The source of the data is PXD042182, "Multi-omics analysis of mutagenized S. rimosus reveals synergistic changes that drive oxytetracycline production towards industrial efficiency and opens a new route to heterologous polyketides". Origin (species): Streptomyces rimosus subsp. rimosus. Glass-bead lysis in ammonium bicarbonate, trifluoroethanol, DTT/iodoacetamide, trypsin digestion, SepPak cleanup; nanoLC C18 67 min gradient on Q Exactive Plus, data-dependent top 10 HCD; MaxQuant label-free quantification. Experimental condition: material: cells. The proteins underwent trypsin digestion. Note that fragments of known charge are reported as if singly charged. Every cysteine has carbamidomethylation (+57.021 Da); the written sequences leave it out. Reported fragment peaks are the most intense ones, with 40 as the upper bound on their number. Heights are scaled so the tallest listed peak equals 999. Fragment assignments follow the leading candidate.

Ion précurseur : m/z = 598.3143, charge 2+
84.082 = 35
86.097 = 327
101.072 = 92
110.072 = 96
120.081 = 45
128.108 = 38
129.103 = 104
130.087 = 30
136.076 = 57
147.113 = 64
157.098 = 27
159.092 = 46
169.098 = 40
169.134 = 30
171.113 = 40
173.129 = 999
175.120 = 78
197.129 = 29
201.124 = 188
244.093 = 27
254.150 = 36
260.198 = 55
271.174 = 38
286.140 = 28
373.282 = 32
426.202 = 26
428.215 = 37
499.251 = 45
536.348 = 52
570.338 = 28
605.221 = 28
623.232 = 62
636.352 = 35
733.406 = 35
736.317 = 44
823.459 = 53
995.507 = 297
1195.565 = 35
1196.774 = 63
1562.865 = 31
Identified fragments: {"y1": 147.113, "y2": 260.198, "y3": 373.282, "y4": 536.348, "y7": 823.459, "y9": 995.507, "b2": 201.124, "y1-H2O": 129.103, "y1-NH3": 130.087, "b5-H2O": 426.202, "a2": 173.129, "int. VG": 157.098, "int. GDA": 244.093, "imm K-NH3": 84.082, "imm L/I": 86.097, "imm Y": 136.076}
Match: TVGDATDYILK (confidence 99%)
Monoisotopic mass: 1194.6132 Da; Share of listed intensity explained: 69%; Bond coverage: 6 of 10; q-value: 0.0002; Neutral mass: 1194.614 Da; Order not fixed by the main ion series: T1-V2, G3-D4, A5-D7